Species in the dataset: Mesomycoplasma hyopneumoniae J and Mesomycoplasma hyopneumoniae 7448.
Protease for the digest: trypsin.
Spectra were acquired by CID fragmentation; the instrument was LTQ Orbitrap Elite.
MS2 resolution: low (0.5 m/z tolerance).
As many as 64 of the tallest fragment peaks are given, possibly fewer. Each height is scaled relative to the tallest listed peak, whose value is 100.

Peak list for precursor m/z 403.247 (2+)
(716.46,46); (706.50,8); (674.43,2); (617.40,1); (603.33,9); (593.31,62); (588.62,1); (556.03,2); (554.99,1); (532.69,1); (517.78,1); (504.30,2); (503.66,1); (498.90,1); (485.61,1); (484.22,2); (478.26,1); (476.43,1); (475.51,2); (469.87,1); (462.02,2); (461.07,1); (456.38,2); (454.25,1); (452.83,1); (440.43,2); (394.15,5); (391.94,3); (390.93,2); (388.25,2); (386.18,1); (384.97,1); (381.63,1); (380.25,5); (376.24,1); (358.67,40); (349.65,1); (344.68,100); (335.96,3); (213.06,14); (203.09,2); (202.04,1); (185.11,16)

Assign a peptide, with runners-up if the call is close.
VLKDFIA, near certain

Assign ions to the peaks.
185.11: a2 or y2-H2O, 203.09: y2, 213.06: b2, 344.68: y6-H2O++, 358.67: b6++, 394.15: prec-H2O++, 593.31: y5, 603.33: b5, 706.50: y6, 716.46: b6

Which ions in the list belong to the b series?
b2, b5 and b6.

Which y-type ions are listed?
y2, y5 and y6.